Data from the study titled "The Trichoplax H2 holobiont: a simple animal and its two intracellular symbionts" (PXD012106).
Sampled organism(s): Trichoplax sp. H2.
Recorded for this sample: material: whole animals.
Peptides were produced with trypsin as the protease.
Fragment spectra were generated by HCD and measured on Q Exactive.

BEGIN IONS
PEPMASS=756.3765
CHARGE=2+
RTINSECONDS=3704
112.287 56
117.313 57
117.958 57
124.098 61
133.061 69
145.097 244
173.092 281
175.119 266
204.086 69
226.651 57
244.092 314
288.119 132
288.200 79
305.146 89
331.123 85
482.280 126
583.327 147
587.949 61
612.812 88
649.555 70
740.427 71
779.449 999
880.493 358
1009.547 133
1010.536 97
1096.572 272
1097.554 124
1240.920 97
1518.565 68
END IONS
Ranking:
  TADQSETPVTGHIR 99%
Modified residues: none
Monoisotopic mass: 1510.7376 Da
Precursor mass error: +0.6 ppm
Bond coverage: 10 of 13
Measured neutral mass: 1510.738 Da
Order taken from the database: T1-A2, P8-V9, G11-H12
Peak identities:
145.097,a2
173.092,b2
175.119,y1
244.092,int. DQ
288.119,b3
288.200,y2
331.123,int. DQS
482.280,y4
583.327,y5
612.812,y11++
779.449,y7
880.493,y8
1009.547,y9
1096.572,y10